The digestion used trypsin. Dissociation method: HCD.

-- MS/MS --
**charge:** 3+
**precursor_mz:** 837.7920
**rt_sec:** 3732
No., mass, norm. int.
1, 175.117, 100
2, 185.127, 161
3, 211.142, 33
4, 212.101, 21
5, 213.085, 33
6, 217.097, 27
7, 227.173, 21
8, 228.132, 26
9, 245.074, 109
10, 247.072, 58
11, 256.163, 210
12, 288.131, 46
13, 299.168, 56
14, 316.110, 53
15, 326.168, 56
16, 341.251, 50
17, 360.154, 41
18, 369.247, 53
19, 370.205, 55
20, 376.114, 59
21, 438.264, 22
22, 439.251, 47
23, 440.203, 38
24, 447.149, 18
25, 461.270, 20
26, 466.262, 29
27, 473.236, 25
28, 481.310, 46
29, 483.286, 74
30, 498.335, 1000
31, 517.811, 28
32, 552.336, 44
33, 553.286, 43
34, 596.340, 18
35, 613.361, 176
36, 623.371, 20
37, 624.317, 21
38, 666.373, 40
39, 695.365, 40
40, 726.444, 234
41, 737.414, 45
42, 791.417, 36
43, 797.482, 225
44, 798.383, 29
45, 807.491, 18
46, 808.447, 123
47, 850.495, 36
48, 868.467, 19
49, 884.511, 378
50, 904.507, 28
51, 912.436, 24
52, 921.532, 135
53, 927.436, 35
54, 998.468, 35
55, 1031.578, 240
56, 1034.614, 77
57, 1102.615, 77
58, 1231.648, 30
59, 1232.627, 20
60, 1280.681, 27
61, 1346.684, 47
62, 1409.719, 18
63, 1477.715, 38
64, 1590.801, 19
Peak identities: {"y1": 175.117, "y4": 498.335, "y5": 613.361, "y6": 726.444, "y7": 797.482, "y8": 884.511, "y9": 1031.578, "y10": 1102.615, "y11": 1231.648, "y12": 1346.684, "y13": 1477.715, "y14": 1590.801, "b2": 185.127, "b3": 256.163, "b4": 369.247, "b5": 483.286, "b7": 695.365, "b8": 808.447, "b9": 921.532, "b10": 1034.614, "b12": 1280.681, "b13": 1409.719, "y4-NH3": 481.310, "y5-NH3": 596.340, "b5-NH3": 466.262, "b8-NH3": 791.417, "b9-NH3": 904.507, "a4": 341.251, "int PL": 211.142, "int NP": 212.101, "int PD": 213.085, "int IL": 227.173, "int IN": 228.132, "int DE": 245.074, "int MD": 247.072, "int AIN": 299.168, "int DEA": 316.110, "int PDI": 326.168, "int LMD": 360.154, "int MDE": 376.114, "int PDIL": 439.251, "int MDEA": 447.149, "int LLMD": 473.236, "int PDILL": 552.336}
Candidates, best first:
1. ALAINPDILLMDEAFSALDPLIR (near certain, 99%)
Elemental formula: C114H187N27O34S; Error: +3.5 ppm; Bonds covered: 18 of 22; Measured neutral mass: 2510.354 Da